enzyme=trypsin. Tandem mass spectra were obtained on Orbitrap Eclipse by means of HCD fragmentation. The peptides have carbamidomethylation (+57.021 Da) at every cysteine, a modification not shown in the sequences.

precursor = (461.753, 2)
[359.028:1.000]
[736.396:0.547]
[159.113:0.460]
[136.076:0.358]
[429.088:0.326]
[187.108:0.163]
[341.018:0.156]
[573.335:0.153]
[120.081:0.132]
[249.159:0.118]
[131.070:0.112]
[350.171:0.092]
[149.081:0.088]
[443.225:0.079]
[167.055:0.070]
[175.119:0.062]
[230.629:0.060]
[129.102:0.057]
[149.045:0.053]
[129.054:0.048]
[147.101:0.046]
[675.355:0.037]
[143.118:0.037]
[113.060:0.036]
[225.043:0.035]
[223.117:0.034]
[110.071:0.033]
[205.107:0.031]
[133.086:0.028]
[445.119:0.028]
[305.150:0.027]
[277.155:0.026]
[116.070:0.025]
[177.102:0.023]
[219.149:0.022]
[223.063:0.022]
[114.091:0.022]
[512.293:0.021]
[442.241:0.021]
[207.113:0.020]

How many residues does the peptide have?
Peptide length = 8 residues.

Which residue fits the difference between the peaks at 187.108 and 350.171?
It works out to 163.063, which fits tyrosine (Y) (residue mass 163.063).

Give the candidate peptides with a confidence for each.
SVYLPSTR (98%)

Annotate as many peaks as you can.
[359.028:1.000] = unknown
[736.396:0.547] = y_6+
[159.113:0.460] = a_2+
[136.076:0.358] = immonium Y
[429.088:0.326] = unknown
[187.108:0.163] = b_2+
[341.018:0.156] = unknown
[573.335:0.153] = y_5+
[120.081:0.132] = unknown
[249.159:0.118] = int YL-CO
[131.070:0.112] = unknown
[350.171:0.092] = b_3+
[149.081:0.088] = unknown
[443.225:0.079] = y_4-NH3+
[167.055:0.070] = unknown
[175.119:0.062] = y_1+
[230.629:0.060] = y_4++
[129.102:0.057] = unknown
[149.045:0.053] = unknown
[129.054:0.048] = unknown
[147.101:0.046] = unknown
[675.355:0.037] = unknown
[143.118:0.037] = unknown
[113.060:0.036] = unknown
[225.043:0.035] = unknown
[223.117:0.034] = unknown
[110.071:0.033] = unknown
[205.107:0.031] = unknown
[133.086:0.028] = unknown
[445.119:0.028] = unknown
[305.150:0.027] = unknown
[277.155:0.026] = int YL
[116.070:0.025] = unknown
[177.102:0.023] = unknown
[219.149:0.022] = unknown
[223.063:0.022] = unknown
[114.091:0.022] = unknown
[512.293:0.021] = unknown
[442.241:0.021] = y_4-H2O+
[207.113:0.020] = unknown

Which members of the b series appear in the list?
b2 and b3.